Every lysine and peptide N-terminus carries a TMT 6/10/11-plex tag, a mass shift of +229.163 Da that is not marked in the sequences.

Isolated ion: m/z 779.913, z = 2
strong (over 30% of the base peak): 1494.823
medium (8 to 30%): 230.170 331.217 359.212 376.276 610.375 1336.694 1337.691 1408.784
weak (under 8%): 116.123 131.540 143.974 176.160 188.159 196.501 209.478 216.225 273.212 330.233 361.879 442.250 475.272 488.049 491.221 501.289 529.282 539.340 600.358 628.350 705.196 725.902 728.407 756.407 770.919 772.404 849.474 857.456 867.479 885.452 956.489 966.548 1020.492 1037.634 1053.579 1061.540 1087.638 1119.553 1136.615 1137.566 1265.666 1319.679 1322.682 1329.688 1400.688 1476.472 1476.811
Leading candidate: EM(+15.99)SVQEAYK
Confidence: 0.99
Modified residues: oxidation on M2
Molecular formula: C62[13C]8H113N13[15N]2O22S
Monoisotopic mass: 1557.8114 Da
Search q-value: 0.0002
Order taken from the database: Q5-E6
Fragment annotation:
  230.170 intact tag
  359.212 b(1)
  331.217 a(1)
  610.375 y(3)
  376.276 y(1)
  956.489 b(7)-CH4SO
  885.452 b(6)-CH4SO
  1136.615 y(8)-CH4SO
  966.548 y(6)
  529.282 b(3)-CH4SO
  628.350 b(4)-CH4SO
  539.340 y(2)
  1053.579 y(7)
  756.407 b(5)-CH4SO
  867.479 y(5)
  1119.553 b(8)-CH4SO
  442.250 b(2)-CH4SO
  1020.492 b(7)
  849.474 y(5)-H2O

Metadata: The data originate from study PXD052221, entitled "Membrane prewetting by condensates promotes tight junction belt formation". The sample was prepared from Canis lupus familiaris. The sample: strain: MDCK-II. Protease used: trypsin. Instrument = Orbitrap Fusion Lumos.